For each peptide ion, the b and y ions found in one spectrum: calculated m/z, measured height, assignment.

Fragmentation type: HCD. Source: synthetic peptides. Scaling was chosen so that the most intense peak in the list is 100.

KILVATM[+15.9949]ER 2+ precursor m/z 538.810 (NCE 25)
175.119|24 "y1"
242.186|26 "b2"
304.162|20 "y2"
355.270|11 "b3"
454.339|17 "b4"
552.245|11 "y4"
623.282|40 "y5"
722.350|29 "y6"
835.434|100 "y7"
948.518|39 "y8"

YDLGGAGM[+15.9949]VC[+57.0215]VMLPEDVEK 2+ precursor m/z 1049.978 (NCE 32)
147.113|6 "y1"
279.098|8 "b2"
375.224|9 "y3"
490.251|14 "y4"
634.283|6 "b7"
716.346|100 "y6"
781.319|8 "b8"
829.430|23 "y7"
880.387|6 "b9"
960.471|28 "y8"
1059.539|8 "y9"
1219.570|23 "y10"
1318.638|12 "y11"
1522.695|5 "y13"

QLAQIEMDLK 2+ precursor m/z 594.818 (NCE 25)
147.113|23 "y1"
242.150|37 "b2"
260.197|56 "y2"
313.187|36 "b3"
375.224|13 "y3"
438.728|9 "y7(2+)"
441.246|4 "b4"
474.247|9 "y8(2+)"
506.264|32 "y4"
554.330|3 "b5"
635.307|93 "y5"
683.372|3 "b6"
748.391|86 "y6"
876.450|35 "y7"
929.440|8 "b8"
947.487|100 "y8"
1060.571|11 "y9"

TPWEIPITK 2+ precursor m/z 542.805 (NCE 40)
147.113|41 "y1"
199.108|21 "b2"
248.160|57 "y2"
361.245|3 "y3"
385.187|10 "b3"
458.297|100 "y4"
492.282|17 "y8(2+)"
514.230|17 "b4"
571.381|17 "y5"
627.314|10 "b5"
700.424|20 "y6"
724.366|3 "b6"
886.503|20 "y7"

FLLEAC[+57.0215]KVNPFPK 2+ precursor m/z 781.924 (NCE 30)
147.113|15 "y1"
244.166|100 "y2"
261.160|58 "b2"
374.244|6 "b3"
488.287|18 "y4"
530.784|3 "y9(2+)"
538.284|4 "b9(2+)"
595.305|13 "y10(2+)"
602.330|14 "y5"
651.847|26 "y11(2+)"
701.398|12 "y6"
708.389|4 "y12(2+)"
829.493|6 "y7"
961.518|6 "b8"
989.524|27 "y8"
1060.561|29 "y9"
1075.560|16 "b9"
1189.603|26 "y10"
1302.688|21 "y11"
1319.682|20 "b11"

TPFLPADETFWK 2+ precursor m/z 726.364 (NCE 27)
147.113|2 "y1"
199.108|8 "b2"
333.192|3 "y2"
346.176|35 "b3"
459.260|25 "b4"
480.261|2 "y3"
497.237|16 "y8(2+)"
553.779|2 "y9(2+)"
556.313|1 "b5"
581.308|2 "y4"
627.314|1 "y10(2+)"
675.840|9 "y11(2+)"
710.351|3 "y5"
742.377|1 "b7"
825.378|2 "y6"
871.420|1 "b8"
896.415|3 "y7"
972.467|1 "b9"
993.468|100 "y8"
1106.552|12 "y9"
1119.536|1 "b10"
1253.620|11 "y10"
1350.673|1 "y11"

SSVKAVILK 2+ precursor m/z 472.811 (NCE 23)
147.113|100 "y1"
175.071|24 "b2"
260.197|53 "y2"
274.140|5 "b3"
336.244|8 "y6(2+)"
343.216|3 "b7(2+)"
373.281|13 "y3"
385.779|69 "y7(2+)"
402.235|6 "b4"
429.295|43 "y8(2+)"
543.386|64 "y5"
572.340|33 "b6"
671.481|80 "y6"
685.424|93 "b7"
770.550|38 "y7"
798.508|74 "b8"

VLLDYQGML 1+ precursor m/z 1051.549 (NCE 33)
132.102|6 "y1"
213.160|100 "b2"
263.142|13 "y2"
326.244|17 "b3"
441.271|54 "b4"
448.222|15 "y4"
604.334|8 "b5"
732.393|7 "b6"
789.414|12 "b7"

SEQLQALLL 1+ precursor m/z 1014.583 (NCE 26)
217.082|4 "b2"
245.186|1 "y2"
345.140|33 "b3"
358.270|1 "y3"
429.307|1 "y4"
458.225|29 "b4"
557.366|10 "y5"
586.283|23 "b5"
657.320|89 "b6"
670.450|3 "y6"
770.404|100 "b7"
798.508|2 "y7"
883.488|52 "b8"

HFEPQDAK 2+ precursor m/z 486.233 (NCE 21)
147.113|17 "y1"
218.150|94 "y2"
285.135|46 "b2"
333.177|3 "y3"
377.661|7 "b6(2+)"
414.177|23 "b3"
417.703|2 "y7(2+)"
558.288|29 "y5"
639.289|3 "b5"
687.331|42 "y6"
754.315|100 "b6"
825.353|21 "b7"
834.399|59 "y7"